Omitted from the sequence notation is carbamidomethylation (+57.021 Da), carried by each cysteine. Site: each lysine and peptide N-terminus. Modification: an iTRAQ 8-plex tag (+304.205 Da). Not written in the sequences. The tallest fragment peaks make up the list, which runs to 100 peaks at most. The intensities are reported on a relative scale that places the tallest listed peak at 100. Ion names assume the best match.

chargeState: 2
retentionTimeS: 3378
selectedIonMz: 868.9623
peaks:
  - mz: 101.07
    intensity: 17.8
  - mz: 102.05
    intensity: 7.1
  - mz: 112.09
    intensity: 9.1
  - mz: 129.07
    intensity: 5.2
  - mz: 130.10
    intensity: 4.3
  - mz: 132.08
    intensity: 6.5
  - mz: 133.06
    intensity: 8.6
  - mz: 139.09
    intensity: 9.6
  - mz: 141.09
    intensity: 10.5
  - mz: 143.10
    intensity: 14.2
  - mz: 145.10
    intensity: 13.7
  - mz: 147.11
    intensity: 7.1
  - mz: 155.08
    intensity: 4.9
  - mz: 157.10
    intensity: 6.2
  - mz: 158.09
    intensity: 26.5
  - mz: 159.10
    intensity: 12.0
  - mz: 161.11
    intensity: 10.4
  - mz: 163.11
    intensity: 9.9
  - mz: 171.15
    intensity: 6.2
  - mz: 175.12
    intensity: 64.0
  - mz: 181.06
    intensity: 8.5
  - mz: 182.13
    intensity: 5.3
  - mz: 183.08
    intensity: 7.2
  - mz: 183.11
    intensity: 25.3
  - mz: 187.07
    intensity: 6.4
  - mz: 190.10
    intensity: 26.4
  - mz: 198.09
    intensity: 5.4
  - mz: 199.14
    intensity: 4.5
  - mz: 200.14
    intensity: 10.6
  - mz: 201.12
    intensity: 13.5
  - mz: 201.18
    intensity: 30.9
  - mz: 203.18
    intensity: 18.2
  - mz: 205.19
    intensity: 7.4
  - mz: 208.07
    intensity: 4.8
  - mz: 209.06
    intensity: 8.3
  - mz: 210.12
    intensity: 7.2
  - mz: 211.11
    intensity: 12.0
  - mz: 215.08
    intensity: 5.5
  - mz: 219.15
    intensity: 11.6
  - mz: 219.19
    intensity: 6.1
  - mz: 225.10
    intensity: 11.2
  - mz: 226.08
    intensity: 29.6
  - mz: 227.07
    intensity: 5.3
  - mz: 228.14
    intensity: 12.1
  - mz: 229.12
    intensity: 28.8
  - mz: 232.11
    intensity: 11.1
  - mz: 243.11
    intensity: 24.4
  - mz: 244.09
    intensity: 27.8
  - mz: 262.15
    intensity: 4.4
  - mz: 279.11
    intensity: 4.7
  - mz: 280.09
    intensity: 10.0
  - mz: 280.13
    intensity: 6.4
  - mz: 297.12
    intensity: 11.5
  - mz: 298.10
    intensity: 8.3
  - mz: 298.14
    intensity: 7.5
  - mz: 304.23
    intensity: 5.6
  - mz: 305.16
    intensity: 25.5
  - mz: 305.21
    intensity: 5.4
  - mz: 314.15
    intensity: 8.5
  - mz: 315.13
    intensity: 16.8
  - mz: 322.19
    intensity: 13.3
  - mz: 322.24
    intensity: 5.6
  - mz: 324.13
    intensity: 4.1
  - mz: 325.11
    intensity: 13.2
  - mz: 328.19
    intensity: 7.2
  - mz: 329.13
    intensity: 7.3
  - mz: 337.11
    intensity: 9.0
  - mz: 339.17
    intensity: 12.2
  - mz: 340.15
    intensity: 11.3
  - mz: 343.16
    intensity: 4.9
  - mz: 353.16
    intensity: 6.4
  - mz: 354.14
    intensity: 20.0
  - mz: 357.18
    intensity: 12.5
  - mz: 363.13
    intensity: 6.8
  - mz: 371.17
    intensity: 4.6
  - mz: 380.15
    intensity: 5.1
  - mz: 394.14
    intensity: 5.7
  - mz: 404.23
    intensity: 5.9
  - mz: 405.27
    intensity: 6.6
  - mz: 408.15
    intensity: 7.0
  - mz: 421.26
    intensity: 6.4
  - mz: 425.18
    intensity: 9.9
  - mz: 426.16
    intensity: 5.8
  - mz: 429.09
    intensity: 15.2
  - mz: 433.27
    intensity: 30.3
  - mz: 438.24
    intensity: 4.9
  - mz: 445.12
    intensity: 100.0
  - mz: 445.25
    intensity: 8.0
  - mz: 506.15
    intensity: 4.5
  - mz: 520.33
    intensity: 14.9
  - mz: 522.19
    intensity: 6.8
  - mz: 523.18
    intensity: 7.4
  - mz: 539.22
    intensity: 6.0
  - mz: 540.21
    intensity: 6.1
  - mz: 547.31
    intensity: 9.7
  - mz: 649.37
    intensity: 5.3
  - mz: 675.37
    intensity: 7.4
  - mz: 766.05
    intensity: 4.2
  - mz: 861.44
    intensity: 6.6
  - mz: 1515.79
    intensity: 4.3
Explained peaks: y1 175.12, y2 322.19, y3 421.26, y4 520.33, y5 649.37, b1 433.27, b2 547.31, b3 675.37, b5 861.44, y1-NH3 158.09, y2-NH3 305.16, y3-NH3 404.23, a1 405.27, Q immonium 101.07, E immonium 102.05, R-NH3 immonium 112.09, tag ion 305.21
Assignment: QNQADQVEVVFR (99%)
Calculated mass: 1735.9160 Da | Error: -3.4 ppm | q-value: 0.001

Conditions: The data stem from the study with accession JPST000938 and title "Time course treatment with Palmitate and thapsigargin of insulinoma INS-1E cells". The sample originates from Rattus rattus. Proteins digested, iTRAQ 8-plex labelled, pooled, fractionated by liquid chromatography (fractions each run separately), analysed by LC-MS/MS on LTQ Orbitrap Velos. The sample: material: INS-1E insulinoma cells; strain: INS-1E. The sample was digested using trypsin. Precursors were fragmented using HCD; instrument: LTQ Orbitrap Velos.